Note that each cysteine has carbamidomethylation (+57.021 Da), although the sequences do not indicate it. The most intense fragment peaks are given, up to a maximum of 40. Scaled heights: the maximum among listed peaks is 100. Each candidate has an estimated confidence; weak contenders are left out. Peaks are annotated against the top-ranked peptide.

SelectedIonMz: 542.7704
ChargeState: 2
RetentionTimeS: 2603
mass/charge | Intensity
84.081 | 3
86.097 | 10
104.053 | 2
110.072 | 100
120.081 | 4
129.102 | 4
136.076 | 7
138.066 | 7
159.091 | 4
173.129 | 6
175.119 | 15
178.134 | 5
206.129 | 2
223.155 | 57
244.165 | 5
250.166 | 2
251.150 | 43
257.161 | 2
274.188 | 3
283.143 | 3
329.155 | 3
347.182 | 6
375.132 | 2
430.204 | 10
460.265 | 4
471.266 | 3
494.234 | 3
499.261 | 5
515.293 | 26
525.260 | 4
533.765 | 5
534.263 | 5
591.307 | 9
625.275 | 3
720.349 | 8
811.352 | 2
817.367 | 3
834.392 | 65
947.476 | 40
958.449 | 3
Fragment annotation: y1 at 175.119, y2 at 274.188, y3 at 460.265, y4 at 591.307, y5 at 720.349, y6 at 834.392, y7 at 947.476, b2 at 251.150, b4 at 494.234, b5 at 625.275, b6 at 811.352, y2-NH3 at 257.161, y6-NH3 at 817.367, b3-H2O at 347.182, a2 at 223.155, p-H2O^2 at 533.765, p-NH3^2 at 534.263, NEM internal at 375.132, imm. L/I at 86.097, imm. M at 104.053, imm. H at 110.072, imm. W at 159.091
Match: HLNEMWVR
Reliability: confident
Modified residues: none; Formula: C48H73N15O12S; Calculated monoisotopic mass: 1083.5284 Da; Precursor mass error: -2.0 ppm; Bond coverage: 7 of 7; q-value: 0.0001

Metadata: The biological source of the sample is Methylocystis hydrogenophila. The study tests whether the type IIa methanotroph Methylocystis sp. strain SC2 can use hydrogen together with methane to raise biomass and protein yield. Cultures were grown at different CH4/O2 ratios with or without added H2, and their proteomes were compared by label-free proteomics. Sample details: strain: SC2; material: cells. Digested with trypsin. The measurements were made on Q Exactive.